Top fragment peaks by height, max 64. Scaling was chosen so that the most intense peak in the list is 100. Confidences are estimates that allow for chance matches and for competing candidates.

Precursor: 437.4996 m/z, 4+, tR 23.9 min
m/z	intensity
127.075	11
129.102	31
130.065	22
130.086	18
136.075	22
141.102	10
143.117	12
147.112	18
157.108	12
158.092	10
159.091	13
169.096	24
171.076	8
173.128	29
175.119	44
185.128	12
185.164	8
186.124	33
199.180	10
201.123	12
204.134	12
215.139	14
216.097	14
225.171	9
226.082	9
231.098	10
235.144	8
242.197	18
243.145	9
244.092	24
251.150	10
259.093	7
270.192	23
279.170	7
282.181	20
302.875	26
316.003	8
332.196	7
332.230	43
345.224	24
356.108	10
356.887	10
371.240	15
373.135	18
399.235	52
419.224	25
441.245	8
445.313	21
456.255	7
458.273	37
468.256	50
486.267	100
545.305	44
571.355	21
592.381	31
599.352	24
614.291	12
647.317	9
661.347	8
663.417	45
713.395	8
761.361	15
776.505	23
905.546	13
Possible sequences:
1. RIESLNEEIAFLK[Carbamidomethyl]K 75%
2. other 25%
Annotated peaks:
m/z 129.102: y1-H2O
m/z 130.086: y1-NH3
m/z 147.112: y1
m/z 242.197: a2
m/z 270.192: b2
m/z 332.196: int. IAF
m/z 332.230: y2
m/z 371.240: a3
m/z 373.135: int. NEE
m/z 399.235: b3
m/z 445.313: y3
m/z 458.273: a4
m/z 468.256: b4-H2O
m/z 486.267: b4
m/z 571.355: a5
m/z 592.381: y4
m/z 599.352: b5
m/z 663.417: y5
m/z 713.395: b6
m/z 776.505: y6
m/z 905.546: y7

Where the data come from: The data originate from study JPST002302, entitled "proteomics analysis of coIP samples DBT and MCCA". The sample originates from Mus musculus. Conditions of this sample: genotype: wild type; treatment: IgG control pull-down. The protease here was trypsin. Spectra from Q Exactive, fragmentation method HCD.